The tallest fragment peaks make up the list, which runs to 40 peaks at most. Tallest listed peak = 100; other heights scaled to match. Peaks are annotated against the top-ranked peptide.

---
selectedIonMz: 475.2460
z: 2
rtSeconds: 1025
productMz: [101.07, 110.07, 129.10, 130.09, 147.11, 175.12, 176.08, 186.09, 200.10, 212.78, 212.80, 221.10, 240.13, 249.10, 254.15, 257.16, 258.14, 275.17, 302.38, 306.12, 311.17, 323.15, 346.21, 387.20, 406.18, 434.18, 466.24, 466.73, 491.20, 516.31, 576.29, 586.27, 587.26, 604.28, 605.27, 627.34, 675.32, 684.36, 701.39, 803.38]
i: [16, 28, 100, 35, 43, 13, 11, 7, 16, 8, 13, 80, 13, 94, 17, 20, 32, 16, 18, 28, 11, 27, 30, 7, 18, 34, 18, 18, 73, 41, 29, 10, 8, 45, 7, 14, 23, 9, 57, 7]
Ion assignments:
101.07: Imm-Q
110.07: Imm-H
129.10: y1-H2O
130.09: y1-NH3
147.11: y1
186.09: int(GQ)
200.10: int(AQ)
221.10: a2
249.10: b2
257.16: y2-H2O
258.14: y2-NH3
275.17: y2
306.12: b3
323.15: int(HGQ)
346.21: y3
406.18: a4
434.18: b4
466.24: prec-H2O²⁺
466.73: prec-NH3²⁺
491.20: b5
516.31: y5
576.29: a6
586.27: b6-H2O
587.26: b6-NH3
604.28: b6
627.34: y6-NH3
675.32: b7
684.36: y7-NH3
701.39: y7
803.38: b8
Best candidate: [Gln->pyro-Glu]-QHGQGLAQK
How sure: almost certain, 99%
Modifications: cyclisation to pyroglutamate on the N-terminus
Mass error: -0.3 ppm
Backbone bonds with an ion: 7 of 8
Taxon: Mus musculus
Neutral mass: 948.477 Da
Residues whose order the peaks leave open: Q1-H2

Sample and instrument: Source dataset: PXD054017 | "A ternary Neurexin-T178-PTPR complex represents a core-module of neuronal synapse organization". The study covers Mus musculus and Rattus norvegicus. The peptides come from proteins digested with trypsin. The technique used to fragment the peptides was HCD.